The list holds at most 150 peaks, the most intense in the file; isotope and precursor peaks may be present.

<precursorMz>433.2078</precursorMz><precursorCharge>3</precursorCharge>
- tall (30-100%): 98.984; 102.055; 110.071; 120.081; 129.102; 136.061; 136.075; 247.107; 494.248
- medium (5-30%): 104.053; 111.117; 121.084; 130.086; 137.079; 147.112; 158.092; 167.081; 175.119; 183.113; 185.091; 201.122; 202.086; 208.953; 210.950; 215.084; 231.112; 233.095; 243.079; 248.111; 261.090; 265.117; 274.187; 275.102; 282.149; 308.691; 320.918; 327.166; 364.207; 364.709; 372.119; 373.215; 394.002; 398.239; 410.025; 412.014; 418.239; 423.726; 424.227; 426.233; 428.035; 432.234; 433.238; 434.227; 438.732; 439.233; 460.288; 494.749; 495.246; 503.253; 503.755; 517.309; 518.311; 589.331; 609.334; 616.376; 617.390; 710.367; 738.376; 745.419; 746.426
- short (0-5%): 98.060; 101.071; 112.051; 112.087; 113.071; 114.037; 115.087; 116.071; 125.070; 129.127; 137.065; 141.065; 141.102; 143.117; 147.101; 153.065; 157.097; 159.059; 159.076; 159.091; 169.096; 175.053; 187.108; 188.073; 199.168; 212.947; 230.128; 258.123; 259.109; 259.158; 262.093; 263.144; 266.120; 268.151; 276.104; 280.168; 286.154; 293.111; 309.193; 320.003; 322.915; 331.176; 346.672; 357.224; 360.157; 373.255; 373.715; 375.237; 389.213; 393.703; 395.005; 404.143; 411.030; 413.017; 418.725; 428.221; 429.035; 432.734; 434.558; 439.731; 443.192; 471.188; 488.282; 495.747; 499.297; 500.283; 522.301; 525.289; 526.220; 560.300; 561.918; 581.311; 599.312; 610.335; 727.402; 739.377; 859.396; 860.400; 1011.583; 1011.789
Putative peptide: EYEMEVVRDK (confident)
Mods: none | Formula: C55H88N14O20S | Calculated mass: 1296.6020 Da | Backbone bonds with an ion: 7 of 9 | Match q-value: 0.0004 | Measured neutral mass: 1296.602 Da | Order not shown by the fragments: E1-Y2, R8-D9
Marked peaks: a1 at 102.055 | immonium M at 104.053 | immonium R-NH3 at 112.087 | y1-H2O at 129.102 | y1-NH3 at 130.086 | immonium Y at 136.075 | immonium Y isotope at 137.079 | y1 at 147.112 | y4++ at 259.158 | a2 at 265.117 | a2 isotope at 266.120 | b2-H2O at 275.102 | b2-H2O isotope at 276.104 | b2 at 293.111 | y5++ at 308.691 | y5++ isotope at 309.193 | MEV internal at 360.157 | y6-H2O++ at 364.207 | y6-H2O++ isotope at 364.709 | y6++ at 373.215 | y6++ isotope at 373.715 | b3-H2O at 404.143 | y3 at 418.239 | y7++ at 438.732 | y7++ isotope at 439.233 | y7++ 2nd isotope at 439.731 | y8-H2O++ at 494.248 | y8-H2O++ isotope at 494.749 | y8-H2O++ 2nd isotope at 495.246 | y8-H2O++ 3rd isotope at 495.747 | y4-H2O at 499.297 | y4-NH3 at 500.283 | y8++ at 503.253 | y8++ isotope at 503.755 | y4 at 517.309 | y4 isotope at 518.311 | y5 at 616.376 | y6-H2O at 727.402 | y6 at 745.419 | y6 isotope at 746.426

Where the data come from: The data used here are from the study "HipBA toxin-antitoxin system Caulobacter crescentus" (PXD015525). The sample was prepared from Caulobacter vibrioides NA1000. Experimental condition: strain: NA1000; material: cells; genotype: wild type; time: exponential phase; medium: PYE; extract: SCX fraction, IMAC phosphopeptide enrichment. Digestion protease: trypsin. The instrument in this experiment was Q Exactive; ions were fragmented by HCD.